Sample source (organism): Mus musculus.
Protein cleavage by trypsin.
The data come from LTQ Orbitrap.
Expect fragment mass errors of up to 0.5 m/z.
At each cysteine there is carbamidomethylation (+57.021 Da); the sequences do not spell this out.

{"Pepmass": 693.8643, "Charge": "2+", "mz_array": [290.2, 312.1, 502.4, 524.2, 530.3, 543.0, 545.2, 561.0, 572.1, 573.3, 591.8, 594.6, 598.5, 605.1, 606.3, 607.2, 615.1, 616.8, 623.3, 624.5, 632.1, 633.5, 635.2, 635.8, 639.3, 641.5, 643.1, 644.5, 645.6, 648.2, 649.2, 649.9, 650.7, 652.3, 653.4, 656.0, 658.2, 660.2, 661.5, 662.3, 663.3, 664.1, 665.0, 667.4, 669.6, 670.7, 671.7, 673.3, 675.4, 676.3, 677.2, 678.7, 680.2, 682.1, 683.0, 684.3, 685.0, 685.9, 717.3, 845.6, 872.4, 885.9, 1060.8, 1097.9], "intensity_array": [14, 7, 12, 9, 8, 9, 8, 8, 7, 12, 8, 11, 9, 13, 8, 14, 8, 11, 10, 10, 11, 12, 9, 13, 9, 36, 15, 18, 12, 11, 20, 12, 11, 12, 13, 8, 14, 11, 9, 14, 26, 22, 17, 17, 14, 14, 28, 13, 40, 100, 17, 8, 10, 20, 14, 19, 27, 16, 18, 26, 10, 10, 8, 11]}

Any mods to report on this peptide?
No, none.

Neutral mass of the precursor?
Result 1385.714 Da; calc: (m/z − 1.00728) × 2.

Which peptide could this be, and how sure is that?
1. VIDTIKTNPDDR, 98%

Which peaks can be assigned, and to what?
- y2, 290.2
- y4, 502.4
- y9++, 530.3
- y11++, 644.5
- b6-NH3, 653.4
- b6, 670.7
- precursor-H2O++, 685.0
- y6, 717.3
- y7, 845.6

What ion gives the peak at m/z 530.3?
Assignment for m/z 530.3: y9++, i.e. the last 9 residues (TIKTNPDDR), charge 2+.